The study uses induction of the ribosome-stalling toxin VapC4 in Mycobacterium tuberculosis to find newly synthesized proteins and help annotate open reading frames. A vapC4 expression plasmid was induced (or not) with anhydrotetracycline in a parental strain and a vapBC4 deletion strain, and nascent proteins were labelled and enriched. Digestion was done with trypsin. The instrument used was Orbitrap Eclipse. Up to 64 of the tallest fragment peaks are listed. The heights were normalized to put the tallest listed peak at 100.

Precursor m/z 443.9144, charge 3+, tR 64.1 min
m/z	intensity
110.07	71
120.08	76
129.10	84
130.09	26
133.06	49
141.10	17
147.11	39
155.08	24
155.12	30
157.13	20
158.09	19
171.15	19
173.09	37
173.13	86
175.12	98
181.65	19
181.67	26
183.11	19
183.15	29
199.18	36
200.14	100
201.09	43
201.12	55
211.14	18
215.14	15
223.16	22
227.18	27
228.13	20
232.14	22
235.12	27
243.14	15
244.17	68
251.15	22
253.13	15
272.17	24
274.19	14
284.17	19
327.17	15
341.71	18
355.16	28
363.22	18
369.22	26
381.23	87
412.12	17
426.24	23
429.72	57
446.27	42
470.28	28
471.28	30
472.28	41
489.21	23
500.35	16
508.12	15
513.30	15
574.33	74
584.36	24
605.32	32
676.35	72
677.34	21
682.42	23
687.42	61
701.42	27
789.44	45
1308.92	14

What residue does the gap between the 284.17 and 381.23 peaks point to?
The observed gap, 97.06, agrees with the residue mass of proline (P), 97.05.

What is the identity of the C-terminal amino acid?
The residue is lysine (K).

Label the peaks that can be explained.
147.11 = y1 | 284.17 = y2 | 381.23 = y3 | 605.32 = y5 | 676.35 = y6 | 789.44 = y7 | 228.13 = b2 | 129.10 = y1-H2O | 130.09 = y1-NH3 | 363.22 = y3-H2O | 200.14 = a2 | 110.07 = immonium H

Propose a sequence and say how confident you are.
1) NIAELLASHPHK: 0.99

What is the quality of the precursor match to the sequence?
From the calculated m/z, 443.9140, an error of +1.0 ppm follows.

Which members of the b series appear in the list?
b2.